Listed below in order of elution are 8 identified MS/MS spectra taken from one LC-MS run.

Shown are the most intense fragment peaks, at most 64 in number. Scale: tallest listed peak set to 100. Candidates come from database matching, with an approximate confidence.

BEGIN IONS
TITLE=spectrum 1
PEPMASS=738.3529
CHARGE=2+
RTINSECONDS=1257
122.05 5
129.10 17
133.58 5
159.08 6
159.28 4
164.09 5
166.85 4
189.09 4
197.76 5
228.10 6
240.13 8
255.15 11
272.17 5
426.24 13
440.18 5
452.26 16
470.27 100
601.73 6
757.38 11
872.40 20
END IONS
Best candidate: GTSTEKDATDPTPR
Match confidence: probable, 90%
Monoisotopic mass: 1474.6900 Da | Bond coverage: 5 of 13 | Protein match: MFS transporter, putative (NFIA_064420, A1D6D4) | Residues whose order the peaks leave open: G1-T2, S3-K6, A8-D10, P11-T12, P13-R14
Peak annotations: y2+ (272.17), y4+ (470.27), y7+ (757.38), y8+ (872.40), b2+ (159.08), y2-NH3+ (255.15), y4-H2O+ (452.26), b3-H2O+ (228.10), int. TS (189.09)

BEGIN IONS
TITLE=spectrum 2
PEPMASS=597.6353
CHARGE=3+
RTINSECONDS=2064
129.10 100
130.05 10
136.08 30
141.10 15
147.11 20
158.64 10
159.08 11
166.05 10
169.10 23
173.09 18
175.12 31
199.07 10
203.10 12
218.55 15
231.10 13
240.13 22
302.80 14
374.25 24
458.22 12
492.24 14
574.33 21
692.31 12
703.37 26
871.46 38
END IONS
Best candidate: AEKEAYIDPAEAEKAR
Match confidence: probable, 90%
Monoisotopic mass: 1789.8846 Da | Bond coverage: 7 of 15 | Residues whose order the peaks leave open: A1-E4, A5-Y6, I7-D8, P9-A10, A12-E13, K14-A15
Peak annotations: y1+ (175.12), y3+ (374.25), y5+ (574.33), y6+ (703.37), y8+ (871.46), b4+ (458.22), b6+ (692.31), a2+ (173.09), int. PA-CO (141.10), int. PA (169.10), int. KEAY (492.24), imm Y (136.08)

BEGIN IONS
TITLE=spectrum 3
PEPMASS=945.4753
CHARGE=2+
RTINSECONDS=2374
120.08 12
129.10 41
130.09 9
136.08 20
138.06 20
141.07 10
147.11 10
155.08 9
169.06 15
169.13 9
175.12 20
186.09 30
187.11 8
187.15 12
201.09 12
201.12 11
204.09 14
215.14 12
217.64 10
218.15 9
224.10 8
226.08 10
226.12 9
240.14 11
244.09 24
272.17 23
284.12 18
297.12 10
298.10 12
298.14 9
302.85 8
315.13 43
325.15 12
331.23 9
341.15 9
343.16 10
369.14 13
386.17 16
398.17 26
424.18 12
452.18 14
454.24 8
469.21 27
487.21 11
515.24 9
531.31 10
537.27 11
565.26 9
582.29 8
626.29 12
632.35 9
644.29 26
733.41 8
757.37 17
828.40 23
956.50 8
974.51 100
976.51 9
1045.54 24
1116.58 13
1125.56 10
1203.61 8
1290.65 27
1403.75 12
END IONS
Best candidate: ANEATISSAAPESTTAGLAK
Match confidence: confident, 99%
Monoisotopic mass: 1888.9378 Da | Bond coverage: 12 of 19 | Residues whose order the peaks leave open: A1-N2, P11-G17
Peak annotations: y1+ (147.11), y2+ (218.15), y3+ (331.23), y10+ (974.51), y11+ (1045.54), y12+ (1116.58), y13+ (1203.61), y14+ (1290.65), y15+ (1403.75), b2+ (186.09), b3+ (315.13), b4+ (386.17), b5+ (487.21), y1-H2O+ (129.10), y1-NH3+ (130.09), y2-NH3+ (201.12), y10-H2O+ (956.50), b2-NH3+ (169.06), b3-H2O+ (297.12), b3-NH3+ (298.10), b4-NH3+ (369.14), b5-H2O+ (469.21), b6-H2O+ (582.29), int. TI-CO (187.15), int. EA (201.09), int. TI (215.14), int. NE-H2O (226.08), int. AAP (240.14), int. NE (244.09), int. APE (298.14)

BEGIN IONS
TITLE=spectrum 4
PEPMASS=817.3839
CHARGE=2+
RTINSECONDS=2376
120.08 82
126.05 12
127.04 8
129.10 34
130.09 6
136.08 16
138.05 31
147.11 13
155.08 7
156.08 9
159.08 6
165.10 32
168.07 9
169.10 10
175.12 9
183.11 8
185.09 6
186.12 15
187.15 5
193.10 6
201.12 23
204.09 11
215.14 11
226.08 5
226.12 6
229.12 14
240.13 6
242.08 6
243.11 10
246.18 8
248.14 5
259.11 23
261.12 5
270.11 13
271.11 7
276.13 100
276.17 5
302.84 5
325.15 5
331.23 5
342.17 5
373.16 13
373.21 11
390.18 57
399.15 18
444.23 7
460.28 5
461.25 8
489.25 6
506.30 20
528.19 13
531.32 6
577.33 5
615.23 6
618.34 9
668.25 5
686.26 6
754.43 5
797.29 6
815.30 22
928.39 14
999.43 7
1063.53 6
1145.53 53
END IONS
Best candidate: FQNVPGDEESAELAK
Match confidence: probable, 90%
Monoisotopic mass: 1632.7631 Da | Bond coverage: 8 of 14 | Residues whose order the peaks leave open: F1-Q2, P5-E9, L13-A14
Peak annotations: y1+ (147.11), y3+ (331.23), y4+ (460.28), y5+ (531.32), y6+ (618.34), y11+ (1145.53), b2+ (276.13), b3+ (390.18), b4+ (489.25), y1-H2O+ (129.10), y1-NH3+ (130.09), y2-NH3+ (201.12), b2-NH3+ (259.11), a2+ (248.14), a4+ (461.25), int. PG (155.08), int. SA (159.08), int. QN (243.11), int. PGD (270.11), int. QNV (342.17), int. PGDE (399.15), int. PGDEE (528.19), imm F (120.08)

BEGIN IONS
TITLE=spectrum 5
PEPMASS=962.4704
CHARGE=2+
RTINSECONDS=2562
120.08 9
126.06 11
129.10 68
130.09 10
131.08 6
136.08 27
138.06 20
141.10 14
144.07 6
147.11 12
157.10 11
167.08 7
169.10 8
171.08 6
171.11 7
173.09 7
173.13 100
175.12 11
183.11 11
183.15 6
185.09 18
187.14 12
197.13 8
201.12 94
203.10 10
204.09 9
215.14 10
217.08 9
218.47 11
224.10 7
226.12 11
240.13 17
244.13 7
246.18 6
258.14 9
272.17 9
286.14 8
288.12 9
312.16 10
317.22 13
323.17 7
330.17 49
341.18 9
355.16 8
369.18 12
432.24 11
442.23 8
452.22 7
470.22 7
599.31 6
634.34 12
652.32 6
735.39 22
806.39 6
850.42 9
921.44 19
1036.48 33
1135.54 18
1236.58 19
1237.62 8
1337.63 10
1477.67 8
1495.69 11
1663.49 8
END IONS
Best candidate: SIEVGTTTVDADTTTDAVK
Match confidence: confident, 99%
Monoisotopic mass: 1922.9320 Da | Bond coverage: 15 of 18 | Protein match: RNA polymerase II degradation factor 1 (NFIA_065590, A1D6Q1) | Residues whose order the peaks leave open: S1-I2, G5-T6
Peak annotations: y1+ (147.11), y2+ (246.18), y3+ (317.22), y4+ (432.24), y6+ (634.34), y7+ (735.39), y8+ (850.42), y9+ (921.44), y10+ (1036.48), y11+ (1135.54), y12+ (1236.58), y13+ (1337.63), y15+ (1495.69), b2+ (201.12), b3+ (330.17), y1-H2O+ (129.10), y1-NH3+ (130.09), y9-H2O++ (452.22), y15-H2O+ (1477.67), b2-H2O+ (183.11), b3-H2O+ (312.16), a2+ (173.13), int. VG (157.10), int. AV (171.11), int. TT-H2O (185.09), int. TT (203.10), int. DT (217.08), int. VGT-H2O (240.13), int. VGT (258.14), int. EVG (286.14), int. ADT (288.12)

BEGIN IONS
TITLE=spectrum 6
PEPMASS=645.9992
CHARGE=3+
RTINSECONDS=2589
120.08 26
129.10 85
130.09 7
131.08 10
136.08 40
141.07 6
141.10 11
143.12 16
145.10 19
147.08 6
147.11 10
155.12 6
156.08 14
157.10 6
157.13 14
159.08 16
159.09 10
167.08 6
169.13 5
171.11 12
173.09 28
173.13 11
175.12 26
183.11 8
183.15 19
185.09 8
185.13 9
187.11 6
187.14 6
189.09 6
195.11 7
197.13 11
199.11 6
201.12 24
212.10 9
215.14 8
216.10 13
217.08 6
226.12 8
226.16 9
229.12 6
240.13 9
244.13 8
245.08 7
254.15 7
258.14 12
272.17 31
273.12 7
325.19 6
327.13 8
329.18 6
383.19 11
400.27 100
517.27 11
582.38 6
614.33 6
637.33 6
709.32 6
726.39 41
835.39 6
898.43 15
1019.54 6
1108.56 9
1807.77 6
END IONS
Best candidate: ASLGLNTGNPIGDPNDPRK
Match confidence: probable, 90%
Monoisotopic mass: 1934.9810 Da | Bond coverage: 7 of 18 | Residues whose order the peaks leave open: A1-S2, L3-G4, L5-N9, P10-I11, G12-D13, P14-D16, P17-R18
Peak annotations: y1+ (147.11), y3+ (400.27), y6+ (726.39), y8+ (898.43), y10+ (1108.56), b2+ (159.08), b4+ (329.18), y1-H2O+ (129.10), y1-NH3+ (130.09), b2-H2O+ (141.07), b3-H2O+ (254.15), a2+ (131.08), int. SLG-H2O (240.13), int. SLG (258.14), int. NTG (273.12), int. NPI (325.19), int. DPN (327.13), int. PIGD (383.19)

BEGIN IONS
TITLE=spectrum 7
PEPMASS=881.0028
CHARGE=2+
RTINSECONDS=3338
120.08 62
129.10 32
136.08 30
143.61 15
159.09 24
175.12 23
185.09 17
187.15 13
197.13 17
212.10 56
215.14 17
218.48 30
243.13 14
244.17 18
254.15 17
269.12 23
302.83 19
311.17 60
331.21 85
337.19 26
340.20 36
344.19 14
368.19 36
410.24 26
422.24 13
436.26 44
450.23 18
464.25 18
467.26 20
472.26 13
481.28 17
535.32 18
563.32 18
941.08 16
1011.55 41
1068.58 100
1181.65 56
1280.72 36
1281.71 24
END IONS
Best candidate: IGPNVVIGPNVVVGDGVR
Match confidence: probable, 90%
Monoisotopic mass: 1759.9945 Da | Bond coverage: 6 of 17 | Residues whose order the peaks leave open: I1-V5, P9-D15, G16-V17
Peak annotations: y1+ (175.12), y3+ (331.21), y10+ (1011.55), y11+ (1068.58), y12+ (1181.65), y13+ (1280.72), b5+ (481.28), b5-NH3+ (464.25), b6-NH3+ (563.32), int. GPN (269.12), int. PNV (311.17), int. GPNV (368.19), int. PNVV (410.24)

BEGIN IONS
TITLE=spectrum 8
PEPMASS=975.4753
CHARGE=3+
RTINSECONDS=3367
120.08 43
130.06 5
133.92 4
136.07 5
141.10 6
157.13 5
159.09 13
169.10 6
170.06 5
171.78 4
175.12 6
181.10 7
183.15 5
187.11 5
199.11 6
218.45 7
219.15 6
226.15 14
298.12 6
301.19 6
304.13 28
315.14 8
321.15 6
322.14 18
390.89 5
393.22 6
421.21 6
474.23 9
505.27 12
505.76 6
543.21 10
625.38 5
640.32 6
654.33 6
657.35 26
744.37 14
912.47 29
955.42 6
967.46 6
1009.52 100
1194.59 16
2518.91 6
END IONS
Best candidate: SSFVAPTISAPDNTDNLGQPPASPWAQR
Match confidence: probable, 90%
Monoisotopic mass: 2923.4100 Da | Bond coverage: 8 of 27 | Residues whose order the peaks leave open: S1-F3, A5-L17, G18-Q19, P21-A22, P24-Q27
Peak annotations: y1+ (175.12), y5+ (657.35), y6+ (744.37), y8+ (912.47), y9+ (1009.52), y9++ (505.27), y11+ (1194.59), b3+ (322.14), b4+ (421.21), y5-NH3+ (640.32), b3-H2O+ (304.13), b5-H2O+ (474.23), int. AP-CO (141.10), int. AP (169.10), int. PT-H2O (181.10), int. PT (199.11), int. PDNTD (543.21), imm F (120.08), imm W (159.09)

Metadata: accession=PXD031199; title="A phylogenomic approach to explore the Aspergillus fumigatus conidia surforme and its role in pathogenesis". Conditions of this sample: material: conidial surface peptides (trypsin shaving); medium: potato dextrose agar. The enzyme used for digestion was trypsin. MS instrument: Q Exactive HF.